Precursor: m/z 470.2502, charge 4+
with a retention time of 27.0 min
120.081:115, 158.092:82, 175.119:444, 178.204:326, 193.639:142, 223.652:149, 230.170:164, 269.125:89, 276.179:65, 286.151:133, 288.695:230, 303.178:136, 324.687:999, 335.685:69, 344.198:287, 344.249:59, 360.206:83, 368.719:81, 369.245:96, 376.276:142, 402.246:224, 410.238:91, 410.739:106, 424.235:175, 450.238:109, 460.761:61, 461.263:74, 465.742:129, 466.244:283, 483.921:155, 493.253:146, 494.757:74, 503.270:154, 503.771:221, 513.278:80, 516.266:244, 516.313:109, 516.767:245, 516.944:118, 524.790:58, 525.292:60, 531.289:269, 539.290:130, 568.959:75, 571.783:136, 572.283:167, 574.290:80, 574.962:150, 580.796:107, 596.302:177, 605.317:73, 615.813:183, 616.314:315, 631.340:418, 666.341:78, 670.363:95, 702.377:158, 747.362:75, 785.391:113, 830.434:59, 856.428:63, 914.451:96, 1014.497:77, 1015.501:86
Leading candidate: [TMT6plex]-RFDAQTGADREVQR
Est. probability: 99%
Mods: a TMT 6/10/11-plex tag on the N-terminus
Elemental formula: C75[13C]4H129N26[15N]O26
Calculated monoisotopic mass: 1876.9707 Da
Explained intensity: 64%
Bond coverage: 11 of 13
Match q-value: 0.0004
Organism: Mus musculus
Residues whose order the peaks leave open: F2-D3, A8-D9
Peak identities: 120.081 F immonium; 158.092 y1-17; 175.119 y1; 193.639 b1^2+; 230.170 intact tag; 286.151 y2-17; 303.178 y2; 324.687 b3^2+; 335.685 y5-17^2+; 344.198 y5^2+; 360.206 b4^2+; 402.246 y3; 424.235 b5^2+; 465.742 y8^2+; 466.244 b6-17^2+; 494.757 b7-17^2+; 503.270 b7^2+; 513.278 y4-18; 516.266 y9^2+; 516.313 b2-17; 516.767 y9^2+ M+1; 531.289 y4; 571.783 y10-17^2+; 572.283 y10-17^2+ M+1; 596.302 b9^2+; 615.813 y11^2+; 631.340 b3-17; 670.363 y5-17; 702.377 b4-17; 785.391 y6-17; 830.434 b5-17; 856.428 y7-17; 1014.497 y9-17; 1015.501 y9-17 M+1

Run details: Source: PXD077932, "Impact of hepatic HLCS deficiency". Biological source: Mus musculus. Proteolytic enzyme: trypsin. Fragmentation: HCD; instrument: Orbitrap Fusion Lumos.